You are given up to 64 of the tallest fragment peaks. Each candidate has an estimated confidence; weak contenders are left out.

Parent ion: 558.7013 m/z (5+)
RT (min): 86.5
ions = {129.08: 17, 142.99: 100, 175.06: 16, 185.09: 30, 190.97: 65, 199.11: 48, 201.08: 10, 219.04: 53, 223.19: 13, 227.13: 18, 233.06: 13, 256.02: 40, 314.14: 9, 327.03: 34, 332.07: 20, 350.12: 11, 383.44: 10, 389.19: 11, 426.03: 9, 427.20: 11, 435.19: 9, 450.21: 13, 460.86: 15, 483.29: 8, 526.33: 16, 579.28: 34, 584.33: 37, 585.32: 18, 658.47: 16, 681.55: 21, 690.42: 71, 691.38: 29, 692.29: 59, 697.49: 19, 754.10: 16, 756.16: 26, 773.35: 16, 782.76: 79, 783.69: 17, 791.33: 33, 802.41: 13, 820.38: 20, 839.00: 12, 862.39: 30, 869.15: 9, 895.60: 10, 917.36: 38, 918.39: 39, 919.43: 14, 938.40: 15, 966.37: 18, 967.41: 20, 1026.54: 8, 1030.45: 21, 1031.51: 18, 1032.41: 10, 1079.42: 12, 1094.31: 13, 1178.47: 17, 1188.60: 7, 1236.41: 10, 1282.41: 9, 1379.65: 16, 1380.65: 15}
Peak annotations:
- 175.06: y1
- 389.19: y3
- 526.33: y4
- 802.41: y6
- 917.36: y7
- 1030.45: y8
- 584.33: y9(2+)
- 1282.41: y10
- 1379.65: y11
- 690.42: y11(2+)
- 1094.31: y19(2+)
- 782.76: y21(3+)
- 820.38: y22(3+)
- 219.04: b2
- 332.07: b3
- 839.00: b23(3+)
- 201.08: b2-H2O
- 314.14: b3-H2O
- 427.20: b4-H2O
- 190.97: a2
- 1380.65: y11 isotope
Sequence: SMLLSAVGGREVPIPDHIDIYHLTR (prob. 99%)
Molecular formula: C124H201N35O36S | Theoretical neutral mass: 2788.4694 Da | Intensity explained: 37% | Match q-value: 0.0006 | Precursor neutral mass: 2788.470 Da

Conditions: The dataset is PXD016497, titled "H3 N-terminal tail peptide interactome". Source organism: Xenopus laevis. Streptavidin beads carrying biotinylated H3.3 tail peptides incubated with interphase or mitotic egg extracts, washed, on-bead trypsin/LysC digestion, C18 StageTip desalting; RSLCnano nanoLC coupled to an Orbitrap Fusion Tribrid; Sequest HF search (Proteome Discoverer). Sample conditions: material: egg extract; extract: biotinylated H3.3 N-terminal tail peptide pull-down, streptavidin beads. The proteins were cleaved with trypsin. The peptide ions were fragmented by HCD. Expect fragment mass errors of up to 0.5 m/z.